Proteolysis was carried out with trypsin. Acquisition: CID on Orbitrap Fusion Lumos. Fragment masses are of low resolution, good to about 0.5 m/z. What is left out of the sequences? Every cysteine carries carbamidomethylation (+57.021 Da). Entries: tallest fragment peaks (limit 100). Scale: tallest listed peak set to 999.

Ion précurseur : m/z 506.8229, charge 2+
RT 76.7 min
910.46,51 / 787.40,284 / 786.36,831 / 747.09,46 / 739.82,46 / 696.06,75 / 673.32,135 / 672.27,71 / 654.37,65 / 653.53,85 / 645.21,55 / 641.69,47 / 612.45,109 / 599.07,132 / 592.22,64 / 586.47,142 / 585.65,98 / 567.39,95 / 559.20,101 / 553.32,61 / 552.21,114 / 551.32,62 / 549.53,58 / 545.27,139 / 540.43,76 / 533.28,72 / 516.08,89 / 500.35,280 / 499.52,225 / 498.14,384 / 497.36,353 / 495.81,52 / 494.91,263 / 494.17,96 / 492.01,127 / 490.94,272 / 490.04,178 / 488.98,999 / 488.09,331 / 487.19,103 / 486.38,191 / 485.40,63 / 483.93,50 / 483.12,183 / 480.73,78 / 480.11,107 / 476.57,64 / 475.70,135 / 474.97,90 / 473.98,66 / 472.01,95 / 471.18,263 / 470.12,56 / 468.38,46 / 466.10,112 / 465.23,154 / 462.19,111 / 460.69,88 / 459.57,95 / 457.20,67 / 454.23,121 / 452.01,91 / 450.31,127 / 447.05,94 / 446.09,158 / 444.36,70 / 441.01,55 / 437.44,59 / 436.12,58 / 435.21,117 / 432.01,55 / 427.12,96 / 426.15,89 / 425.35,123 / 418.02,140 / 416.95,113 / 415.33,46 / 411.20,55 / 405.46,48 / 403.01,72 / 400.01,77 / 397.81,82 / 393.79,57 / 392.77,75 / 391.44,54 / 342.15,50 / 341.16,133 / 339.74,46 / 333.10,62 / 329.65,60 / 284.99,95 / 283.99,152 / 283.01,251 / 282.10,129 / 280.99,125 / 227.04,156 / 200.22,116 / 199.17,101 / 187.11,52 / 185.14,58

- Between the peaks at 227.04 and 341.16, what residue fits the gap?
  The peaks are 114.12 apart, matching asparagine (N) with residue mass 114.04.

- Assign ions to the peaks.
  199.17 -> a2, 227.04 -> b2, 333.10 -> y3, 341.16 -> b3, 446.09 -> y4, 450.31 -> y8(2+), 454.23 -> b4, 498.14 -> precursor-H2O(2+), 559.20 -> y5, 567.39 -> b5, 672.27 -> y6, 786.36 -> y7, 787.40 -> y7 iso1

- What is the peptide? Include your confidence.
  LINLLIADK - 99%

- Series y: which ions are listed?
  y3, y4, y5, y6, y7 and y8.